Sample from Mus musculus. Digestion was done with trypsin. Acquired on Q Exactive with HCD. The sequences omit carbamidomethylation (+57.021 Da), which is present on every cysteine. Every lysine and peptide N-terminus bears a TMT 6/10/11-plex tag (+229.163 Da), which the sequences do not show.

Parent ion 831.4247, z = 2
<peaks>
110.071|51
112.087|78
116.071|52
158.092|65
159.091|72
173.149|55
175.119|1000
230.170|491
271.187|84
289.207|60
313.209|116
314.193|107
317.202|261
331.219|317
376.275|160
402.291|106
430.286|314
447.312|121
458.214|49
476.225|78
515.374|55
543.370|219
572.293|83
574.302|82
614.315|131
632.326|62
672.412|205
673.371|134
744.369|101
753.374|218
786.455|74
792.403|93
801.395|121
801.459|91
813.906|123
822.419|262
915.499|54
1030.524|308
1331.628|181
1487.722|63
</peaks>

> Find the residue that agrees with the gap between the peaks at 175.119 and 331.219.
A difference of 156.100 is observed; it matches arginine (R), residue mass 156.101.

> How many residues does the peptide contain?
The peptide is 12 residues long.

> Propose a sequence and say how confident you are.
SLIEEGGDWDRR
Confidence: high, 99%

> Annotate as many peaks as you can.
112.087 imm(R-NH3); 158.092 y1-NH3; 159.091 imm(W); 175.119 y1; 230.170 tag ion; 289.207 a1; 313.209 y2-H2O; 314.193 y2-NH3; 317.202 b1; 331.219 y2; 402.291 a2; 430.286 b2; 458.214 int. WDR; 515.374 a3; 543.370 b3; 614.315 y4-H2O; 632.326 y4; 672.412 b4; 744.369 b11++; 801.459 b5; 822.419 parent-H2O++; 915.499 b7; 1030.524 b8; 1331.628 b10; 1487.722 b11

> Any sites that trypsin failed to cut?
1 skipped, after R11.

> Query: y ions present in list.
y1, y2 and y4.

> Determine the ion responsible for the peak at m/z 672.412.
Ion: b4. m/z: 672.412. Corresponds to the first 4 residues (SLIE), charge 1+.